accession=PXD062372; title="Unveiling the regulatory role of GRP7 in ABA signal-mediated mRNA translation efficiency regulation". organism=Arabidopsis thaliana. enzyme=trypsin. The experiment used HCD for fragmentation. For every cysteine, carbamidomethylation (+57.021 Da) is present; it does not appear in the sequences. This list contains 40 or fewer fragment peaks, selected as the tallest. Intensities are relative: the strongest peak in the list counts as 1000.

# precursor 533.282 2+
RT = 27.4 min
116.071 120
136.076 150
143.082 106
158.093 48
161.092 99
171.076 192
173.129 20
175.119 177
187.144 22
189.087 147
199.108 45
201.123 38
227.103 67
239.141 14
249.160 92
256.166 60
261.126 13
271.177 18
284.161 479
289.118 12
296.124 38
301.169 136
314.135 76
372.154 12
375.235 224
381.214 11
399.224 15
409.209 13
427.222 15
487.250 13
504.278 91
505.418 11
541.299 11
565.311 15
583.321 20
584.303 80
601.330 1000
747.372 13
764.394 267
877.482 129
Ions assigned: 601.330 is y5, 284.161 is b3-18, 764.394 is y6, 375.235 is y3, 171.076 is b2-18, 175.119 is y1, 136.076 is imm(Y), 189.087 is b2, 301.169 is y5^2, 877.482 is y7, 161.092 is a2, 504.278 is y4, 584.303 is y5-17, 314.135 is internal-PES, 227.103 is internal-PE, 158.093 is y1-17, 199.108 is internal-PE-28, 296.124 is internal-PES-18, 201.123 is internal-SI, 583.321 is y5-18, 173.129 is internal-SI-28, 271.177 is y2-17, 427.222 is internal-PESI, 487.250 is y4-17, 261.126 is internal-YP, 747.372 is y6-17
Assignment: STLYPESIR (0.99)
Theoretical neutral mass: 1064.5502 Da | Intensity explained: 87% | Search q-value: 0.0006